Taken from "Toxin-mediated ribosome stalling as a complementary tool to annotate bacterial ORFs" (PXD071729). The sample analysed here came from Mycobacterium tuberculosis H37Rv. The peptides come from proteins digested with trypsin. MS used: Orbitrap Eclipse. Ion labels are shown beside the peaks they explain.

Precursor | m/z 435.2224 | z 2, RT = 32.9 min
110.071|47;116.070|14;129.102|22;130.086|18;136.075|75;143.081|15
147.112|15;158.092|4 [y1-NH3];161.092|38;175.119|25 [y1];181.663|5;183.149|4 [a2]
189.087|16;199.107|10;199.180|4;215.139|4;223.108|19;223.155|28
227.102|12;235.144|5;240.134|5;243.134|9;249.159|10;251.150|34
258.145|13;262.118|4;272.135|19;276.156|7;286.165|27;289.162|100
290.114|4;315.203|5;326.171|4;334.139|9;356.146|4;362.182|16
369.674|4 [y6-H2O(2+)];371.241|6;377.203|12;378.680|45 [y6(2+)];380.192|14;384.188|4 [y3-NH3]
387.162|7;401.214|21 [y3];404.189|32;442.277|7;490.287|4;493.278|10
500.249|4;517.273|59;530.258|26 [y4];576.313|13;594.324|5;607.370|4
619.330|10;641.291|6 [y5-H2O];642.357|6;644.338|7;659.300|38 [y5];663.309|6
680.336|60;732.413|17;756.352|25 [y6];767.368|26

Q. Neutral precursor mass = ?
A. 868.430 Da, i.e. (m/z − 1.00728) × 2.

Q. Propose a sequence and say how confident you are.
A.
- LPEEPER | almost certain
Further peaks fit a co-eluting peptide: HLELTEK, charge 2, m/z 435.24; its peaks: 147.112 is y1, 251.150 is b2, 276.156 is y2, 377.203 is y3, 380.192 is b3, 490.287 is y4, 493.278 is b4, 594.324 is b5, 619.330 is y5, 732.413 is y6